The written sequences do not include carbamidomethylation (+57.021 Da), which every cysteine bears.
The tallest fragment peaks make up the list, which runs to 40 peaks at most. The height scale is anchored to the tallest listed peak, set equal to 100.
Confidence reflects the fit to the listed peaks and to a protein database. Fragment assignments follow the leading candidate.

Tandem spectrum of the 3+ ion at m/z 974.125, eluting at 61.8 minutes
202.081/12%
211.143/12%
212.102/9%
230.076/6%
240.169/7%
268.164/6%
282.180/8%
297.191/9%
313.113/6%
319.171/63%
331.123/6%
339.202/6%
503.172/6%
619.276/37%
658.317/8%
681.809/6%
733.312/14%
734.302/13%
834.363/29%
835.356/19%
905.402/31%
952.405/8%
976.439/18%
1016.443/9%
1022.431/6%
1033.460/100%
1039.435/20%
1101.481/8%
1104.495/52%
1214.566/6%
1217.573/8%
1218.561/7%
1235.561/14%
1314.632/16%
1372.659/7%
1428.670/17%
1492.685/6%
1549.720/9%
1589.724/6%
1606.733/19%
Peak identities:
| m/z | ion |
|---|---|
| 319.171 | y3 +GSR |
| 619.276 | y6 +GQD |
| 733.312 | y7 +N |
| 834.363 | y8 +T |
| 905.402 | y9 +A |
| 976.439 | y10 +A |
| 1033.460 | y11 +G |
| 1104.495 | y12 +A |
| 1217.573 | y13 +I |
| 1314.632 | y14 +P |
| 1428.670 | y16 +GG |
| 202.081 | b2 +NS |
| 331.123 | b3 +E |
| 503.172 | b5 +GD |
| 952.405 | b9 |
| 1039.435 | b10 +S |
| 1235.561 | b12 +PV |
| 1492.685 | b15 +GSL |
| 1549.720 | b16 +G |
| 1606.733 | b17 +G |
| 1016.443 | y11-NH3 |
| 313.113 | b3-H2O |
| 1589.724 | b17-NH3 |
| 211.143 | int PI |
| 212.102 | int GGP |
| 268.164 | int GPI |
| 282.180 | int PIA |
| 339.202 | int GPIA |
Possible peptides:
1. NSEGDLAQHSPVGSLGGPIAGAATNGQDGSR 99%
Mods: none; Elemental formula: C118H190N40O47; Bond coverage: 18 of 30; Neutral mass: 2919.353 Da; Residues whose order the peaks leave open: N1-S2, G4-D5, L6-H9, P11-V12, G13-L15, G26-D28, G29-R31

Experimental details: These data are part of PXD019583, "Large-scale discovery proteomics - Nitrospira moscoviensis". Sample organism: Nitrospira moscoviensis. Sample details: run type: fraction series; strain: M-1; genome: NZ_CP011801.1; material: cells; medium: NOB mineral salts medium with nitrite; setting: membrane bioreactor, steady state; extract: soluble protein fraction, high pH reversed-phase fractionated; fraction: high pH fraction 4. Proteins were proteolysed with trypsin. MS instrument: Q Exactive.